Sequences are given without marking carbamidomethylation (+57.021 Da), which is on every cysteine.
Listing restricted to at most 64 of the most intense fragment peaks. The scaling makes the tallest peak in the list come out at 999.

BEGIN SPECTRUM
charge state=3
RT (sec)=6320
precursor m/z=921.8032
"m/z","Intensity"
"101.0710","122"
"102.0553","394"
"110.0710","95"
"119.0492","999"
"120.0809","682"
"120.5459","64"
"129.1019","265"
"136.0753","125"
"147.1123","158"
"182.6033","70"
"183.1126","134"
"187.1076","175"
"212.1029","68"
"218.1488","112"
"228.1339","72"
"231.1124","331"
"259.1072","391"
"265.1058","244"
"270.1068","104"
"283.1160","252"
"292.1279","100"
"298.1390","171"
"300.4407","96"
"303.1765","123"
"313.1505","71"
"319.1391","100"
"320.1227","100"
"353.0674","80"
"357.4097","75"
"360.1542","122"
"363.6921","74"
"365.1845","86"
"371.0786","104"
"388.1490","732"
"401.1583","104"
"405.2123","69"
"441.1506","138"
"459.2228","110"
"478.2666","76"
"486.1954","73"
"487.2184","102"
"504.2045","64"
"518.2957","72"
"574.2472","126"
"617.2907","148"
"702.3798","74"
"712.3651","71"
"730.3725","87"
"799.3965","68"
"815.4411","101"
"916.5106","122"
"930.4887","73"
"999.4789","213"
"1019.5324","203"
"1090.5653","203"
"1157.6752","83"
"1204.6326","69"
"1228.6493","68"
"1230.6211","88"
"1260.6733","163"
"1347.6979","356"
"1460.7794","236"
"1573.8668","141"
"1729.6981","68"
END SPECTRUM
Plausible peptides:
* [Gln->pyro-Glu]-QFEVSPDGSFLLISGIAGFSHLLSMK - confident
PTMs: cyclisation to pyroglutamate on the N-terminus; Molecular formula: C128H195N29O37S; Monoisotopic mass: 2762.3989 Da; Mass error: -4.0 ppm; Explained intensity: 56%; Bonds covered: 14 of 25; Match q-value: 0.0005; From protein: U3 small nucleolar RNA-associated protein 18 homolog (Utp18, Q5SSI6); Residues: 342-367; Measured neutral mass: 2762.388 Da; Order not fixed by the main ion series: Q1-F2, P6-L11, G15-I16, G18-F19, S20-L22, S24-M25
Labelled peaks:
y1 147.1123
y3 365.1845
y4 478.2666
y7 815.4411
y9 1019.5324
y10 1090.5653
y12 1260.6733
y13 1347.6979
y14 1460.7794
y15 1573.8668
b2 259.1072
b3 388.1490
b4 487.2184
b5 574.2472
y1-H2O 129.1019
a2 231.1124
a3 360.1542
a4 459.2228
VS internal 187.1076
PDG internal 270.1068
GSF internal 292.1279
GSFL internal 405.2123
PDGSF internal 504.2045
PDGSFL internal 617.2907
imm Q 101.0710
imm E 102.0553
imm H 110.0710
imm F 120.0809

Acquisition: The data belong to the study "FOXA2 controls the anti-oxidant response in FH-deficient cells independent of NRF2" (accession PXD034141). In terms of species, the sample is from Mus musculus. Cells dual crosslinked (DSG, formaldehyde), anti-FOXA2 or IgG immunoprecipitation, on-bead trypsin digestion, C18 cleanup; Dionex UltiMate 3000 UHPLC with Q Exactive HF, DDA top 10, HCD 28%, MS1 400-1600 m/z. Sample conditions: strain: Fh1-/- clone 1 cell line; material: cells; genotype: Fh1 knockout; time: 48 hours culture; extract: RIME immunoprecipitation, on-bead tryptic digest. Enzymatic digestion was performed using trypsin. Fragmentation by HCD; spectra measured on Q Exactive HF.